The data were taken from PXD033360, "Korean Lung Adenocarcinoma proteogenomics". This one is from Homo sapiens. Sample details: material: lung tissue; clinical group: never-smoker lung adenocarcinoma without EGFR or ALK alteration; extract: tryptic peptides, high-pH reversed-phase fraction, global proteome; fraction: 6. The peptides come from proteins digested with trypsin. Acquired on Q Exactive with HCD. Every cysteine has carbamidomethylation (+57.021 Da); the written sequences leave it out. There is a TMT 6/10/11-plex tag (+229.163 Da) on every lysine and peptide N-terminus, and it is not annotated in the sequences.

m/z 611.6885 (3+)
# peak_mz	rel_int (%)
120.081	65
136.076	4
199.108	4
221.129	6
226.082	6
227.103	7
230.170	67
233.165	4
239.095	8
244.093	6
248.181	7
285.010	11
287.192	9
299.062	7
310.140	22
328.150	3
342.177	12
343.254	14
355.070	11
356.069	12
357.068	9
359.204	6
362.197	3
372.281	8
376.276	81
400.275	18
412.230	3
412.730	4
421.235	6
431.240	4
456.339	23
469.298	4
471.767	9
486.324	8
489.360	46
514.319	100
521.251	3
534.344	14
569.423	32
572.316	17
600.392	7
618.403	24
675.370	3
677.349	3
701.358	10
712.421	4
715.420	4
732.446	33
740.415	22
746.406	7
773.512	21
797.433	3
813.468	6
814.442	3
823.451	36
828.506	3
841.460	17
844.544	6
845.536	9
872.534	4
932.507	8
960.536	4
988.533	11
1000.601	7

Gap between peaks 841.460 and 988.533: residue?
The residue matching the gap of 147.073 is phenylalanine (F), residue mass 147.068.

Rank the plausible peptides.
GINPETFLNEIK (prob. 0.99)

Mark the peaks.
| m/z | ion |
|---|---|
| 376.276 | y(1) |
| 489.360 | y(2) |
| 618.403 | y(3) |
| 732.446 | y(4) |
| 845.536 | y(5) |
| 287.192 | b(1) |
| 400.275 | b(2) |
| 514.319 | b(3) |
| 740.415 | b(5) |
| 841.460 | b(6) |
| 988.533 | b(7) |
| 600.392 | y(3)-H2O |
| 715.420 | y(4)-NH3 |
| 828.506 | y(5)-NH3 |
| 823.451 | b(6)-H2O |
| 372.281 | a(2) |
| 486.324 | a(3) |
| 712.421 | a(5) |
| 813.468 | a(6) |
| 960.536 | a(7) |
| 199.108 | internal-PE-CO |
| 226.082 | internal-NE-H2O |
| 227.103 | internal-PE |
| 244.093 | internal-NE |
| 310.140 | internal-PET-H2O |
| 328.150 | internal-PET |
| 120.081 | immonium F |
| 230.170 | intact tag |

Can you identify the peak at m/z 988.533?
Ion: b(7). m/z: 988.533. Corresponds to the first 7 residues (GINPETF), charge 1+.

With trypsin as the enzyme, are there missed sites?
Missed cleavages: none.